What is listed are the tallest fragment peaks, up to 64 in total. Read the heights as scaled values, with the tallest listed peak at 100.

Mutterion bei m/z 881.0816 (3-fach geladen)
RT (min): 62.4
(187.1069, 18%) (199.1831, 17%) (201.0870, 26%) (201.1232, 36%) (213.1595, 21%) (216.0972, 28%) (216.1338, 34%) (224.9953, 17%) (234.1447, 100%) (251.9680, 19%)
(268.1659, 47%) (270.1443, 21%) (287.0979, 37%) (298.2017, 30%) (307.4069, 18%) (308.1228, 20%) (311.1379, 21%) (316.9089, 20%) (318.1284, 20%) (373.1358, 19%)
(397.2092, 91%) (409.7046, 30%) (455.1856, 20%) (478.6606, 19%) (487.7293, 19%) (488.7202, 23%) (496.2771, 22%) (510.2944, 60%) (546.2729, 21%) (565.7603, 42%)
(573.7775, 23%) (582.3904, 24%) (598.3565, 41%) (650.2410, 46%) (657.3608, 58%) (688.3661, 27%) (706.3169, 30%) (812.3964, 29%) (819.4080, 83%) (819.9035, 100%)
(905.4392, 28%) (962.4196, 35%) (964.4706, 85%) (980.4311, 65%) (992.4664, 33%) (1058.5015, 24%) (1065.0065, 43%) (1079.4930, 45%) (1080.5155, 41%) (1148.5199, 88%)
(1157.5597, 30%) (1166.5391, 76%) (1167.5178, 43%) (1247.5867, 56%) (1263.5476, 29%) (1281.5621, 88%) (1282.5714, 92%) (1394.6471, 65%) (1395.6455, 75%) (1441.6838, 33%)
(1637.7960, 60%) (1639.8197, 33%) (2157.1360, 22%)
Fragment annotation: 234.1447 = y2 +SK | 397.2092 = y3 +Y | 510.2944 = y4 +L | 657.3608 = y5 +F | 964.4706 = y8 +GSY | 1166.5391 = y10 +SD | 1281.5621 = y11 +D | 1394.6471 = y12 +L | 201.0870 = b2 +AE | 373.1358 = b3 +D(+57.02) | 650.2410 = b5 +NY | 980.4311 = b8 +KTT | 1148.5199 = b10 +PA | 1247.5867 = b11 +V | 216.1338 = y2-H2O | 1263.5476 = y11-H2O | 962.4196 = b8-H2O | 565.7603 = b10-H2O++ | 213.1595 = internal VL | 268.1659 = internal PAV | 270.1443 = internal TPA | 287.0979 = internal D(+57.02)N | 308.1228 = internal GSY | 311.1379 = internal YF | 496.2771 = internal PAVLD | 1282.5714 = y11 13C | 1395.6455 = y12 13C
First choice: AED(+57.02)NYKTTPAVLDSDGSYFLYSK (0.65)
Observed mass: 2640.223 Da

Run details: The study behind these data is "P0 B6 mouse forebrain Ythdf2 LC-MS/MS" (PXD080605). The study identifies proteins that interact with the m6A reader Ythdf2 in newborn (P0) mouse forebrain, and asks how m6A loss changes these interactions. Forebrain lysates from Mettl14 Nestin-Cre conditional knockout and wild-type mice were immunoprecipitated with an anti-Ythdf2 antibody or with control IgG, and the bound proteins were analysed by LC-MS/MS. Sample conditions: organism: Mus musculus; strain: C57BL/6; material: forebrain; time: postnatal day 0; genotype: wild type; treatment: IgG control pull-down; extract: co-immunoprecipitation, in-gel digest. The proteins underwent trypsin digestion. Mass spectrometer: Q Exactive Plus. Fragmentation method: HCD.